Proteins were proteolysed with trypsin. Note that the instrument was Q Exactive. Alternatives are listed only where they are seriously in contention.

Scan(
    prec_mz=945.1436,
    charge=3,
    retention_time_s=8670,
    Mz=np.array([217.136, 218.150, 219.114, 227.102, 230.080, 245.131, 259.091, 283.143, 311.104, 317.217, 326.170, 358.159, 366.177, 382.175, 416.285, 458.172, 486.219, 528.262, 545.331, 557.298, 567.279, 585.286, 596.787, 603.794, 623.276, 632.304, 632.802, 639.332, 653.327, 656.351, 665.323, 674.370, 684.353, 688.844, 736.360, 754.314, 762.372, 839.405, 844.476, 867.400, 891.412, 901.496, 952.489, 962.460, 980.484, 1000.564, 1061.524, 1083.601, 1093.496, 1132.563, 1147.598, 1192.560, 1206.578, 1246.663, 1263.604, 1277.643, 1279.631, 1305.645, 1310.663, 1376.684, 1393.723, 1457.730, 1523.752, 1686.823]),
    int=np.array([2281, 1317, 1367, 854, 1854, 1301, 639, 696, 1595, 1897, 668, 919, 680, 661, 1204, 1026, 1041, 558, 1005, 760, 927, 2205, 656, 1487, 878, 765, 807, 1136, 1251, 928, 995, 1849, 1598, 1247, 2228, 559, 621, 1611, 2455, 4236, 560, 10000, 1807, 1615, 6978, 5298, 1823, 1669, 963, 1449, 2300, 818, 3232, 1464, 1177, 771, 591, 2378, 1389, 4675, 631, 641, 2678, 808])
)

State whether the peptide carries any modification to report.
Yes, it is modified: oxidation on M16.

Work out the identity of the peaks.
[(218.15, "y(2)"), (317.22, "y(3)"), (416.29, "y(4)"), (545.33, "y(5)"), (674.37, "y(6)"), (844.48, "y(8)"), (901.50, "y(9)"), (1000.56, "y(10)"), (1147.60, "y(11)"), (1310.66, "y(12)"), (1457.73, "y(13)"), (245.13, "b(2)"), (867.40, "b(8)"), (980.48, "b(9)"), (1206.58, "b(11)"), (603.79, "b(11)(2+)"), (1305.65, "b(12)"), (653.33, "b(12)(2+)"), (1376.68, "b(13)"), (688.84, "b(13)(2+)"), (1523.75, "b(14)"), (762.37, "b(14)(2+)"), (1686.82, "b(15)"), (1083.60, "y(11)-CH4SO"), (1246.66, "y(12)-CH4SO"), (1393.72, "y(13)-CH4SO"), (217.14, "a(2)"), (839.41, "a(8)"), (952.49, "a(9)"), (219.11, "internal AF"), (227.10, "internal PE"), (259.09, "internal EE"), (311.10, "internal YM[Oxidation]"), (326.17, "internal PEV"), (358.16, "internal ELD"), (366.18, "internal LDH"), (382.18, "internal AFY"), (458.17, "internal FYM[Oxidation]")]

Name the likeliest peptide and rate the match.
IMAGELDHLPEVAFYM[Oxidation]VGGIEEVVAK
Certainty: almost certain
Runners-up: nothing close

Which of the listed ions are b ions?
b2, b8, b9, b11, b12, b13, b14 and b15.

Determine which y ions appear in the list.
y2, y3, y4, y5, y6, y8, y9, y10, y11, y12 and y13.